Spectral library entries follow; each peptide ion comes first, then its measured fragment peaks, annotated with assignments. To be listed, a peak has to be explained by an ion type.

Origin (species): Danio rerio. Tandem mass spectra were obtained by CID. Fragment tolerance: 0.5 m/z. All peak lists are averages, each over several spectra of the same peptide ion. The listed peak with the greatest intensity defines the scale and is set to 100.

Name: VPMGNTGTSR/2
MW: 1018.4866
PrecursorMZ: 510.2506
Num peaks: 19
310.20 5 b3-H2O
328.20 2 b3
385.20 3 b4
420.20 9 y4
421.40 3 y4 13C
451.80 14 y9-H2O^2+
460.80 100 y9^2+
499.20 7 b5
501.20 9 parent-H2O^2+
521.40 10 y5
635.40 4 y6
692.40 31 y7
693.40 13 y7 13C
805.40 2 y8-H2O
806.40 3 y8-NH3
823.40 30 y8
824.40 15 y8 13C
827.40 3 b9-H2O
920.40 4 y9
Confidence: very high, 99%

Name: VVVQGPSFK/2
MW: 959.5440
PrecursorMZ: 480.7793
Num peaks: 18
170.80 13 a2
198.80 18 b2
381.40 49 y7^2+
409.00 2 b4-NH3
426.00 14 b4
427.00 4 b4 13C
465.00 3 b5-H2O
466.00 4 b5-NH3
478.00 16 y4
535.00 50 y5
536.00 15 y5 13C
663.20 31 y6
664.20 9 y6 13C
762.20 100 y7
763.20 44 y7 13C
814.20 4 b8
861.20 3 y8
862.20 2 y8 13C
Confidence: very high, 99%

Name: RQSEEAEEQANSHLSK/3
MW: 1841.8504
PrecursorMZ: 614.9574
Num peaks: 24
347.20 23 y3
480.20 24 b8^2+
484.40 23 y4
501.20 23 b4
571.40 37 y5
579.80 32 b10^2+
609.20 94 parent-H2O^3+
630.40 53 b5
631.40 21 b5 13C
668.40 20 y6-NH3
685.40 76 y6
686.40 32 y6 13C
701.40 72 b6
702.40 29 b6 13C
739.40 18 y7-NH3
748.80 47 b13^2+
756.40 90 y7
757.40 38 y7 13C
805.40 70 b14^2+
830.40 100 b7
831.40 46 b7 13C
848.80 38 b15^2+
959.40 43 b8
960.40 21 b8 13C
Confidence: very high, 99%

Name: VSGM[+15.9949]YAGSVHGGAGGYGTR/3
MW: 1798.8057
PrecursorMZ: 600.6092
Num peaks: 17
391.20 9 b4
466.80 25 y10^2+
503.20 9 b10^2+
516.40 13 y11^2+
553.40 8 y5
559.80 16 y12^2+
588.40 82 y13^2+
594.80 69 parent-H2O^3+
610.40 14 y6
624.00 48 y14^2+
681.20 6 y7
705.40 79 y15^2+
779.00 18 y16^2+
795.40 22 y9
796.40 11 y9 13C
807.60 100 y17^2+
851.00 57 y18^2+
Confidence: very high, 99%